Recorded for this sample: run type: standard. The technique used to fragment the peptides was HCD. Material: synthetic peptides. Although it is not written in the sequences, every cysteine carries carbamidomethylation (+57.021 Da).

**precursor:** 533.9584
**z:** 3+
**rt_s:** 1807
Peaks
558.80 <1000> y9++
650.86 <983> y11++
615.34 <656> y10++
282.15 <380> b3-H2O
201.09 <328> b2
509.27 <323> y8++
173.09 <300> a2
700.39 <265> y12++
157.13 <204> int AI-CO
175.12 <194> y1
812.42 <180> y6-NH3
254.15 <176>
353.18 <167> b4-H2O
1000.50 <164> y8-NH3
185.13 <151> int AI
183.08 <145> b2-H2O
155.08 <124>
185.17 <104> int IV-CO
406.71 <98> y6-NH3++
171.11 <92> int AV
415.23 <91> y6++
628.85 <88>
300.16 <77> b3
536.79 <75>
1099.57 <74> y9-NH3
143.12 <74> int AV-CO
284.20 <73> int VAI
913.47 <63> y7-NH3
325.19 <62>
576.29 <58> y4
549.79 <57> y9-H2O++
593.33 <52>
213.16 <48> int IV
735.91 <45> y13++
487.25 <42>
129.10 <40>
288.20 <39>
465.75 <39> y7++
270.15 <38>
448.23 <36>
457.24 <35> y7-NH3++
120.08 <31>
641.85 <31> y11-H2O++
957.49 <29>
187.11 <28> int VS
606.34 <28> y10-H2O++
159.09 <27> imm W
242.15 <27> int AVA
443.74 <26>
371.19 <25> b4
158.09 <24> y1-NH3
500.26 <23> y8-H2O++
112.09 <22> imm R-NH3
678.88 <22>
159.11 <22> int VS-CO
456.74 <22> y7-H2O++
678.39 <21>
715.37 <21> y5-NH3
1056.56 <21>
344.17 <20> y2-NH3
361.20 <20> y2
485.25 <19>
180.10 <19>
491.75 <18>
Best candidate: EAVAIVSTPRSQWR, probability 0.99
Modifications: none
Molecular formula: C70H114N22O21
Monoisotopic mass: 1598.8529 Da
Matched intensity: 87%
Bond coverage: 11 of 13